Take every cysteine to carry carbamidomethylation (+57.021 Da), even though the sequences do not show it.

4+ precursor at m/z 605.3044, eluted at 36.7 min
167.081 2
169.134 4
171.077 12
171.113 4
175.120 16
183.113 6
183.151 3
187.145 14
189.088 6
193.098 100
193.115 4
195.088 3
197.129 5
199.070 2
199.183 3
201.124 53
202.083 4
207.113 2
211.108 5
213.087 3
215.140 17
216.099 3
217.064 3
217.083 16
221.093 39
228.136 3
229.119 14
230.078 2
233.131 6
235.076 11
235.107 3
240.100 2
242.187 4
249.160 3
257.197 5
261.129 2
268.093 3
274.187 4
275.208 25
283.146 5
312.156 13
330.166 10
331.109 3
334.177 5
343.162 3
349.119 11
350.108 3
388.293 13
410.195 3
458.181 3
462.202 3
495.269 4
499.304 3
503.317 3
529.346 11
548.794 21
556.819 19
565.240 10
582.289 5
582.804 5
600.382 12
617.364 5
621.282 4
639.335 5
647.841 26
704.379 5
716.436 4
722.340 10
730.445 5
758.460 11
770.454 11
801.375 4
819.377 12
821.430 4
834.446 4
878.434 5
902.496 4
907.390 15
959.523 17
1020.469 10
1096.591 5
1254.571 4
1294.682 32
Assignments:
- 275.208: y2
- 388.293: y3
- 503.317: y4
- 617.364: y5
- 730.445: y6
- 902.496: y8
- 959.523: y9
- 1096.591: y10
- 548.794: y10 2+
- 1294.682: y12
- 647.841: y12 2+
- 704.379: y13 2+
- 821.430: y15 2+
- 878.434: y16 2+
- 221.093: b2
- 334.177: b3
- 257.197: y2-H2O
- 639.335: y12-NH3 2+
- 193.098: a2
- 187.145: LT-CO internal
- 189.088: TD-CO internal
- 195.088: HG internal
- 197.129: LT-H2O internal
- 199.070: TD-H2O internal
- 201.124: DL-CO internal
- 202.083: NS internal
- 215.140: LT internal
- 217.064: SM[Oxidation]-H2O internal
- 217.083: TD internal
- 228.136: LN internal
- 229.119: DL internal
- 230.078: ND internal
- 233.131: M[Oxidation]I-CO internal
- 235.076: SM[Oxidation] internal
- 242.187: IK internal
- 261.129: M[Oxidation]I internal
- 312.156: LTD-H2O internal
- 330.166: LTD internal
- 331.109: NSM[Oxidation]-H2O internal
- 343.162: DLN internal
- 349.119: NSM[Oxidation] internal
- 462.202: LNSM[Oxidation] internal
- 565.240: PTHGGD internal
Rank 1: GYLTDLNSM[Oxidation]IPTHGGDINDIKK 99%
Modified residues: oxidation on M9
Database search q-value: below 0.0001
Protein's organism: Homo sapiens
Precursor neutral mass: 2417.188 Da
Order taken from the database: G1-Y2, T4-L6, S8-M9, P11-T12, G15-D16

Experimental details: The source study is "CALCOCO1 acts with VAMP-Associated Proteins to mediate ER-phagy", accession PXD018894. The biological source of the sample is Homo sapiens. The sample: strain: Flp-In T-REx HEK293; material: cell lysate; genotype: stable expression of EGFP-CALCOCO1; treatment: bait: EGFP-CALCOCO1; extract: GFP immunoprecipitate. Peptides were produced with trypsin as the protease. Instrument used: Q Exactive. Fragmentation used: HCD.